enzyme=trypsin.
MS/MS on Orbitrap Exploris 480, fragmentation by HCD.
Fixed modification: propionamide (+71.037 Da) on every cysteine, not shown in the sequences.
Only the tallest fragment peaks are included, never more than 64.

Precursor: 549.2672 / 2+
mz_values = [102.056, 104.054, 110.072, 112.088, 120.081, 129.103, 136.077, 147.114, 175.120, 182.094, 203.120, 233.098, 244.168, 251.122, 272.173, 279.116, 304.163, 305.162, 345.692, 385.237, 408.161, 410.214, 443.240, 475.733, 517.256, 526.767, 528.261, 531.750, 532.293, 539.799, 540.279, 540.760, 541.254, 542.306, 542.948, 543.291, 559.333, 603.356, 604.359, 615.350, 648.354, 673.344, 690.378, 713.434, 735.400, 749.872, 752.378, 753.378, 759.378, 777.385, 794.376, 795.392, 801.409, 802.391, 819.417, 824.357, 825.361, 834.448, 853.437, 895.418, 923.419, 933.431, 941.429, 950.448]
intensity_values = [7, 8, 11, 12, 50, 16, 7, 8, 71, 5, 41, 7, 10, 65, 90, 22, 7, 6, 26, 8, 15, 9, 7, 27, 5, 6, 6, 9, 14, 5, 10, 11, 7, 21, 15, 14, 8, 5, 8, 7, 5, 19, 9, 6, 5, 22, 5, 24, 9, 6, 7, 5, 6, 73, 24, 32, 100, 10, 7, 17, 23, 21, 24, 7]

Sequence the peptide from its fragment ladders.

With m/z 549.2672 and charge 2+, the precursor has a neutral mass of 1096.520 Da.

Starting from water plus a proton (19.018), the y series reads from the C-terminus:
y1 175.120: +156.102 = R
y2 304.163: +129.043 = E
y4 559.333: +255.170 = a gap that could be R + V
y5 690.378: +131.045 = M
y6 819.417: +129.039 = E
y7 950.448: +131.031 = M
From: last y ion; to: whole peptide (MH+); difference: 147.08 = F

For the b series, read from the N-terminus and start from a proton (1.007):
b2 279.116: +278.109 = a gap that could be D + Y, or F + M
b3 408.161: +129.045 = E
b ion 794.376: +386.215 = residues left unassigned
b ion 923.419: +129.043 = E
Delta mass, final b ion to full peptide (MH+ minus water): 156.10 = R

Sequence with mass gaps: FMEM(255.170 Da)ER.

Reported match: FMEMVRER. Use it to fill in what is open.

The gap of 255.170 is VR, calculated 255.170.
Its calculated mass is 1096.516 Da, and the precursor gives 1096.520.

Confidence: 99%
Identified fragments:
m/z 175.120: y1
m/z 304.163: y2
m/z 559.333: y4
m/z 690.378: y5
m/z 345.692: y5++
m/z 819.417: y6
m/z 410.214: y6++
m/z 950.448: y7
m/z 475.733: y7++
m/z 279.116: b2
m/z 408.161: b3
m/z 794.376: b6
m/z 923.419: b7
m/z 443.240: y3-NH3
m/z 542.306: y4-NH3
m/z 673.344: y5-NH3
m/z 801.409: y6-H2O
m/z 802.391: y6-NH3
m/z 933.431: y7-NH3
m/z 251.122: a2
m/z 895.418: a7
m/z 540.760: parent-NH3++
m/z 102.056: imm. E
m/z 104.054: imm. M
m/z 112.088: imm. R-NH3
m/z 120.081: imm. F